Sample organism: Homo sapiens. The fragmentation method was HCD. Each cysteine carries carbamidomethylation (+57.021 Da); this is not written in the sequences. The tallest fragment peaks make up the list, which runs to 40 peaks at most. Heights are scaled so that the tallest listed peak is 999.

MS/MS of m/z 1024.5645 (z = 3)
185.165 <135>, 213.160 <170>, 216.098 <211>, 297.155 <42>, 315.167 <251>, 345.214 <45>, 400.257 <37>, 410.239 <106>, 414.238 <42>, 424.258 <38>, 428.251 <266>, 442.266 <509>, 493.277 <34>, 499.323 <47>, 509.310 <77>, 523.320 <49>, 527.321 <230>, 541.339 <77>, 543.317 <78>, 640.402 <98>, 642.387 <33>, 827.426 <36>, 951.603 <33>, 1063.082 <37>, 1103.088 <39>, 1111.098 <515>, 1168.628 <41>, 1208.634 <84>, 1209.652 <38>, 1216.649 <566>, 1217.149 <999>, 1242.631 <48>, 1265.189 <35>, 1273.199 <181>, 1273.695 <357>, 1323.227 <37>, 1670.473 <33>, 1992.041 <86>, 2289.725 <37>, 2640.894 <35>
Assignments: 345.21 (y3 +PTK), 442.27 (y4 +P), 543.32 (y5 +T), 642.39 (y6 +V), 951.60 (y9 +PVI), 1209.65 (y11 +EE), 1111.10 (y20++), 1216.65 (y22++ +PN), 1273.20 (y23++ +L), 213.16 (b2 +IV), 428.25 (b4 +SQ), 527.32 (b5 +V), 640.40 (b6 +L), 1992.04 (b18), 1265.19 (b23++), 424.26 (y4-H2O), 410.24 (b4-H2O), 509.31 (b5-H2O), 185.17 (a2), 400.26 (a4), 499.32 (a5), 216.10 (internal SQ), 297.16 (internal PQA), 315.17 (internal VSQ), 414.24 (internal VSQV), 493.28 (internal PPQAV), 1217.15 (y22++ isotope), 1273.70 (y23++ isotope)
What it could be:
1. IVSQVLPNPPQAVNNYKEEPVIVTPPTK (prob. 90%)
PTMs: none
Monoisotopic mass: 3070.6703 Da
Error: +0.5 ppm
Backbone bonds with an ion: 12 of 27
Neutral mass: 3070.672 Da
Order taken from the database: I1-V2, S3-Q4, P7-N8, P9-K17, P20-I22, P26-K28